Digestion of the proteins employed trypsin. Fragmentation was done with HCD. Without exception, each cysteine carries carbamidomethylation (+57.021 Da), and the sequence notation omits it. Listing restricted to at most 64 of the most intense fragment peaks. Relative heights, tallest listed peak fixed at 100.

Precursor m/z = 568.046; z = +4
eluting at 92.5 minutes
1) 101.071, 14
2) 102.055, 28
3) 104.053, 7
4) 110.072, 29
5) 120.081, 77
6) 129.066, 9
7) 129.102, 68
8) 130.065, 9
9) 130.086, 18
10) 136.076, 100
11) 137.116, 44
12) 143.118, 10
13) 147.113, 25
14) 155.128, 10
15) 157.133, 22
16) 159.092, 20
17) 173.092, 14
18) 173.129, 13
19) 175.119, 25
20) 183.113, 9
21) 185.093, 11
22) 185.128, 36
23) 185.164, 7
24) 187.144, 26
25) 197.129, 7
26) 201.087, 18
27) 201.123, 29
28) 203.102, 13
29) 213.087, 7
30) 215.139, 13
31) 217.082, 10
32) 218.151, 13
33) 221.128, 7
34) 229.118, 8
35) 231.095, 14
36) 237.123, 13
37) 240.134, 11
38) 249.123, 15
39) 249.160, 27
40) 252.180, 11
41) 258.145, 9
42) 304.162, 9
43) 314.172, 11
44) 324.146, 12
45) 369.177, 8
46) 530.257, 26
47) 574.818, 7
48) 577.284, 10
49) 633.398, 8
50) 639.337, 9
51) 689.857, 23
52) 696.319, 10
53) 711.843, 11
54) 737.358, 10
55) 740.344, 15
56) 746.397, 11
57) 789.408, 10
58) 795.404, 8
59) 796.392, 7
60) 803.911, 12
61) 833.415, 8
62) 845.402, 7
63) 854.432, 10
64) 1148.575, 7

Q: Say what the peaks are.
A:
- 147.11: y1
- 218.15: y2
- 633.40: y6
- 574.82: y10++
- 639.34: y11++
- 689.86: y12++
- 746.40: y13++
- 803.91: y14++
- 854.43: y15++
- 185.13: b2
- 314.17: b3
- 129.10: y1-H2O
- 130.09: y1-NH3
- 201.12: y2-NH3
- 795.40: y14-NH3++
- 157.13: a2
- 102.06: E immonium
- 120.08: F immonium

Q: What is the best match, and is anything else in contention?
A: IAEFTTN[+0.9840]LTEEEEKSKSLAK
Assignment confidence: 98%

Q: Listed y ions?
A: y1, y2, y6, y10, y11, y12, y13, y14 and y15.